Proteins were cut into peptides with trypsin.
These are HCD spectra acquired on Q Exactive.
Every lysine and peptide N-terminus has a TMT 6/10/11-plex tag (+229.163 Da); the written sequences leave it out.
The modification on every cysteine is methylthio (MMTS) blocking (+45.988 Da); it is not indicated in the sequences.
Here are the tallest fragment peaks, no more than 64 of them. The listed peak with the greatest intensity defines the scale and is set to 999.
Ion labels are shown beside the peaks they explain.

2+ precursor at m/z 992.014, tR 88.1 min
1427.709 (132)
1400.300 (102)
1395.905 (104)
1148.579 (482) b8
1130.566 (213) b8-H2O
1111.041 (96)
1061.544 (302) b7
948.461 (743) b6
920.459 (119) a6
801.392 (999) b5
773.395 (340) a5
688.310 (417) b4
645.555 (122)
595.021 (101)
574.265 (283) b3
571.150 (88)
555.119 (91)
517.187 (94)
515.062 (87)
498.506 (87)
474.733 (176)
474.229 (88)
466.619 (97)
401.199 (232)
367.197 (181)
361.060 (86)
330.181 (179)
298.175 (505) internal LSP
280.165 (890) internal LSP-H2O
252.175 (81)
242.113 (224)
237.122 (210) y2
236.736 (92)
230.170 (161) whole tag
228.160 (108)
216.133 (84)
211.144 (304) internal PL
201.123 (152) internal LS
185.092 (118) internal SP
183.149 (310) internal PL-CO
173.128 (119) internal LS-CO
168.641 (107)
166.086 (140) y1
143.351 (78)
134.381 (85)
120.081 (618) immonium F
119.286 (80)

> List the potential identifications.
DNDNIFLSPLSISTAF
Estimated confidence: very high, 99%

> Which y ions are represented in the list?
y1 and y2.

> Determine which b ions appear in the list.
b3, b4, b5, b6, b7 and b8.

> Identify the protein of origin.
Antithrombin-III (SERPINC1, G1SIK0), residues 105 to 120.